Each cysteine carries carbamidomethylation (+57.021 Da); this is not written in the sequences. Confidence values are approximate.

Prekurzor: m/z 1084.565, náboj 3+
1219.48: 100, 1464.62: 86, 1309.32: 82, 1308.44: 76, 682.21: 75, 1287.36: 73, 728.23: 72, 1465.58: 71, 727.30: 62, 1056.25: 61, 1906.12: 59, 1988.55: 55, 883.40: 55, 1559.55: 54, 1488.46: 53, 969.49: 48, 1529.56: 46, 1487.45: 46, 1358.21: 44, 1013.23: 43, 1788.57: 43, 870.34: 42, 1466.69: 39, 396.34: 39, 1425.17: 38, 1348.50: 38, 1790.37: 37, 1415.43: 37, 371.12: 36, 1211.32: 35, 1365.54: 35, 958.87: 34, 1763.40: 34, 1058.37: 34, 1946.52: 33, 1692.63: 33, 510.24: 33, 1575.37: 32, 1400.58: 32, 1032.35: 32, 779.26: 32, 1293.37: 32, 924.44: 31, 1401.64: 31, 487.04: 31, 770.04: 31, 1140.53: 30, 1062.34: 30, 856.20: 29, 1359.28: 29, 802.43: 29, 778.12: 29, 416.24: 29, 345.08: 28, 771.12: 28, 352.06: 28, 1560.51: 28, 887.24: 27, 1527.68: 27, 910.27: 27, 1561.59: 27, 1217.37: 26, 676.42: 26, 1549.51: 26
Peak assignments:
y7: 727.30
y8 +E: 856.20
y9 +L: 969.49
y10 +S: 1056.25
y11 +Y: 1219.48
y14 +PDK: 1559.55
b7: 770.04
b8 +L: 883.40
b12: 1308.44
b13 +G: 1365.54
b14 +V: 1464.62
b16 +PM: 1692.63
b14 13C: 1465.58
y14 13C: 1560.51
Likeliest peptide: SVVLM[Oxidation]SHLGRPDGVPMPDKYSLEPVAAELK [85%]
Modified residues: oxidation on M5 | Formula: C144H235N37O44S2 | Monoisotopic mass: 3250.6730 Da | Share of listed intensity explained: 29% | Bond coverage: 11 of 29 | Neutral mass: 3250.673 Da | Residues whose order the peaks leave open: S1-H7, G9-D12, P15-M16, P17-K19, P24-K30

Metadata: Source species: Mus musculus. Retinas lysed in 8 M urea/ammonium bicarbonate, reduced, alkylated, trypsin digested, C18 desalted; nanoLC (BioZen Peptide XB-C18) with positive ESI on LTQ Orbitrap Velos Pro, data-dependent CID MS/MS, label-free quantification. The proteins were cleaved with trypsin. The data come from LTQ Orbitrap Velos. Expect fragment mass errors of up to 0.5 m/z.